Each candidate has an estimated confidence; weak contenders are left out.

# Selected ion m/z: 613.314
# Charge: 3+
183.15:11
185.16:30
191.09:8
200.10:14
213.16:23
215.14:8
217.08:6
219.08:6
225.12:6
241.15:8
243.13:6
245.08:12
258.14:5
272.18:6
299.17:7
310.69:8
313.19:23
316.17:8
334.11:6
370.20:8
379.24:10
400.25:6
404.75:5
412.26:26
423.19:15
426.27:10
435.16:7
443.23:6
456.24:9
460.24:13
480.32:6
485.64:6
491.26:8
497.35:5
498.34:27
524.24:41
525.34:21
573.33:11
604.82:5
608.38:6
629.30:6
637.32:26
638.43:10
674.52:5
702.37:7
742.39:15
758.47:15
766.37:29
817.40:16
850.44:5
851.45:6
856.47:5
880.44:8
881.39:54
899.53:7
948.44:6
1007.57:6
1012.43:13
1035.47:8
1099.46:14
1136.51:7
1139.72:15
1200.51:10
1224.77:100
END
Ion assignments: 185.16 [a2], 213.16 [b2], 258.14 [y2-H2O], 299.17 [internal VAQ], 313.19 [internal AQL], 334.11 [internal SMD], 412.26 [b4], 423.19 [y3], 426.27 [internal AQLL], 435.16 [internal TSMD], 460.24 [y4-CH4SO], 497.35 [a5], 524.24 [y4], 525.34 [b5], 573.33 [y5-CH4SO], 637.32 [y5], 638.43 [b6], 702.37 [y6-CH4SO], 766.37 [y6], 817.40 [y7-CH4SO], 881.39 [y7], 948.44 [y8-CH4SO], 1012.43 [y8], 1035.47 [y9-CH4SO], 1099.46 [y9], 1136.51 [y10-CH4SO], 1200.51 [y10]
Ranked matches:
1) IVAQLLTSMDELTM[Oxidation]EK (confidence 99%)
Calculated monoisotopic mass: 1836.9213 Da
Explained intensity: 52%
Bonds covered: 11 of 15
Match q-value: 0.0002
Protein match: Ribosome biogenesis ATPase RIX7 (RIX7, Q07844)
Residues: 326-341
Observed mass: 1836.920 Da

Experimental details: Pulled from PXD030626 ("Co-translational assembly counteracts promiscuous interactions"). Origin (species): Saccharomyces cerevisiae. The study asks whether structural motifs in yeast nucleoporins drive co-translational assembly of nuclear pore subcomplexes. Quantitative mass spectrometry of StrepII-tagged Nsp1 pull-downs compared complex composition between Nup57 wild-type and Nup57 mutant strains (alpha-beta domain deletion and CCS1 chimeras with Nup82). The sample: material: affinity pull-down eluate. Digestion enzyme: trypsin. The spectra were recorded on Orbitrap Fusion Lumos. Multiply charged fragments may be listed at their singly charged m/z, since the data were charge-deconvoluted.